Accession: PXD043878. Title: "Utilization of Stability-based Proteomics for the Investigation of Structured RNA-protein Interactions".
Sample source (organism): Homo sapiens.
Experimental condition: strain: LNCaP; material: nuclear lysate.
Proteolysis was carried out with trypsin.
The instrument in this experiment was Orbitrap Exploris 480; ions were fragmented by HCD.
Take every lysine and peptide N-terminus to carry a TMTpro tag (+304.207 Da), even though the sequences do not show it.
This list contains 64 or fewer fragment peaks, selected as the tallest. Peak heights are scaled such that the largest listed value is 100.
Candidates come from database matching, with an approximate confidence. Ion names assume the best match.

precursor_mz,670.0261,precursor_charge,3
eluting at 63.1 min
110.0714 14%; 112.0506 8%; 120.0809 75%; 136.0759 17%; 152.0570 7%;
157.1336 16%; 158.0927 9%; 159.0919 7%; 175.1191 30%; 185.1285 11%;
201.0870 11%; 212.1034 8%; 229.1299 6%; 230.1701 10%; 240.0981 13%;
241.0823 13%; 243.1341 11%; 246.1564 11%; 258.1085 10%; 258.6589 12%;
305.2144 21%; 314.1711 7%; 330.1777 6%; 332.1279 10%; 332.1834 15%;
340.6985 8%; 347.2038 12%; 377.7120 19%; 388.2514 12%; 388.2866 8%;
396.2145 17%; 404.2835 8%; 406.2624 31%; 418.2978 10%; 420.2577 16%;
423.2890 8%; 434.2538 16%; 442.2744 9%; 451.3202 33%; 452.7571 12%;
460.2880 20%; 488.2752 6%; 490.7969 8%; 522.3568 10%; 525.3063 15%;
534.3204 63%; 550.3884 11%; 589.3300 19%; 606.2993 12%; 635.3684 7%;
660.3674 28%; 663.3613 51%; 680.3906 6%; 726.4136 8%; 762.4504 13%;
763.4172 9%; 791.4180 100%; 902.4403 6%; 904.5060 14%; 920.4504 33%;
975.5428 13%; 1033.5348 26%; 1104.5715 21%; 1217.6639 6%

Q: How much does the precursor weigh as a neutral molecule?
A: In daltons, 2007.056, from (m/z − 1.00728) × 3.

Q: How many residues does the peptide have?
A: Residues: 15.

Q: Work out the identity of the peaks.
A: 157.1336 = int(LA-CO), 158.0927 = y1-NH3, 175.1191 = y1, 185.1285 = int(LA), 201.0870 = int(AE), 229.1299 = y2-NH3, 240.0981 = int(QE-H2O), 243.1341 = int(LE), 246.1564 = y2, 258.1085 = int(QE), 305.2144 = cleaved tag, 314.1711 = int(ALE), 330.1777 = y3-NH3, 332.1279 = int(EMA), 347.2038 = y3, 406.2624 = b1, 442.2744 = y4-H2O, 460.2880 = y4, 534.3204 = b2, 589.3300 = y5, 635.3684 = a3, 660.3674 = y6, 663.3613 = b3, 791.4180 = b4, 902.4403 = y8-H2O, 904.5060 = b5, 920.4504 = y8, 975.5428 = b6, 1033.5348 = y9, 1104.5715 = y10, 1217.6639 = b8

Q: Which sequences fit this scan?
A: TQEQLALEMAELTAR
Conf.: 0.99

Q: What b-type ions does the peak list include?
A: b1, b2, b3, b4, b5, b6 and b8.

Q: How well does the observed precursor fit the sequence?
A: Taking 670.0283 as the calculated m/z, the error equals -3.3 ppm.

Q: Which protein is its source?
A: Moesin (MSN, P26038), residues 413 to 427.